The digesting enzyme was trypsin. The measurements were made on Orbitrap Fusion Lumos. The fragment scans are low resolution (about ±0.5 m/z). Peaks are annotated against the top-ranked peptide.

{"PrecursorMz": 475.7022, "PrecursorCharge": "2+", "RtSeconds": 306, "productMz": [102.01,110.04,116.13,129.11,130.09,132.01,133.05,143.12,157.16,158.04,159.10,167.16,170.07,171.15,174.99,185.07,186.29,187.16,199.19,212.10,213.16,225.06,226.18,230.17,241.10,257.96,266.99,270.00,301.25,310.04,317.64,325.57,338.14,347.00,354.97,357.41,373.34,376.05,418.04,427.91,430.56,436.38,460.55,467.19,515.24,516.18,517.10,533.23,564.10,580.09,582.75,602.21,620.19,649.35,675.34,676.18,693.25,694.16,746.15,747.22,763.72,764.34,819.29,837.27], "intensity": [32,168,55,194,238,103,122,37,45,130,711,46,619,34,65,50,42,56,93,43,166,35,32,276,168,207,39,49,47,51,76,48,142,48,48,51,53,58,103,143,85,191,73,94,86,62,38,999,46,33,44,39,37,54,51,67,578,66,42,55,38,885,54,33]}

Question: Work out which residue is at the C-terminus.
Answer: Arginine, written R.

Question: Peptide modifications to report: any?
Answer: Yes. Modification entry: carbamidomethylation on C3 and carbamidomethylation on C6.

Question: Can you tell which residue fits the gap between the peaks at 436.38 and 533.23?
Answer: That is a gap of 96.85, so it matches proline (P) (residue mass 97.05).

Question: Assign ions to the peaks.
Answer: 174.99 [y1 +R] | 436.38 [y3 +TC(+57.02)] | 533.23 [y4 +P] | 693.25 [y5 +C(+57.02)] | 764.34 [y6 +A] | 257.96 [b2 +WA] | 418.04 [b3 +C(+57.02)] | 515.24 [b4 +P] | 157.16 [y1-H2O] | 158.04 [y1-NH3] | 675.34 [y5-H2O] | 676.18 [y5-NH3] | 338.14 [y5-H2O²⁺] | 747.22 [y6-NH3] | 230.17 [a2] | 694.16 [y5 13C]

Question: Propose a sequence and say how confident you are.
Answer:
#1 WAC(+57.02)PTC(+57.02)R, firm